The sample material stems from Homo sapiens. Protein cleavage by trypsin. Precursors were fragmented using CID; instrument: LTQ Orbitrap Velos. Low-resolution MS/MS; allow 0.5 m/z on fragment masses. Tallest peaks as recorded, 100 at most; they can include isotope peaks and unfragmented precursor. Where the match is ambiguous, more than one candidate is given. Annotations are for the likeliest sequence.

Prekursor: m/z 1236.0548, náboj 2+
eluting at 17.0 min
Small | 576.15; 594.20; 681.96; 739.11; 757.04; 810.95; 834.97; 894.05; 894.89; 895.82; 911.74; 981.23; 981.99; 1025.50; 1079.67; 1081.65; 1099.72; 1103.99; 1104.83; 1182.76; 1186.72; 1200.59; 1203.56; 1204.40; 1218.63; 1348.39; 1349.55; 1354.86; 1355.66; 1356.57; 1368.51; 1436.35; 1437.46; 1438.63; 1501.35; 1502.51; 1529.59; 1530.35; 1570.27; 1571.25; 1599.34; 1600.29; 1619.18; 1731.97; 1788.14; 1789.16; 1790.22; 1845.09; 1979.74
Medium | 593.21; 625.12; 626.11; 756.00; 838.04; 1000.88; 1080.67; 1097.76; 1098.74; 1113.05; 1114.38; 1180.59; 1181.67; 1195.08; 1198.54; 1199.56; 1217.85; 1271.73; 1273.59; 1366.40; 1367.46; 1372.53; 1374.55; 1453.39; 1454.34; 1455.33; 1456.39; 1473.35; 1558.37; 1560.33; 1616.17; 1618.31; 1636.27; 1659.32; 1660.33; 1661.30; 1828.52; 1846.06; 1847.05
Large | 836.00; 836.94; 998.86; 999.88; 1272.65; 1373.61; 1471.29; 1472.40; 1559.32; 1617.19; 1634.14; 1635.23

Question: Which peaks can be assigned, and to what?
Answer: 625.12: y6, 836.00: y8 +PN, 1098.74: y10 +VY, 1272.65: y11 +C[Propionamide], 1373.61: y12 +T, 1502.51: y13 +E, 1113.05: y19++, 1472.40: b12, 1454.34: b12-H2O, 1828.52: b15-H2O, 626.11: y6 13C, 1099.72: y10 13C, 1273.59: y11 13C, 1374.55: y12 13C, 1455.33: b12-H2O 13C, 1473.35: b12 13C

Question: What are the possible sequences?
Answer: VFC[Propionamide]NM[Oxidation]ETGETC[Propionamide]VYPNPANVPK
Confidence: secure, 99%

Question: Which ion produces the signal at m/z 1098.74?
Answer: Ion: y10. m/z: 1098.74. Corresponds to the last 10 residues (VYPNPANVPK), charge 1+.

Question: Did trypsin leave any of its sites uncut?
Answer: The peptide contains none.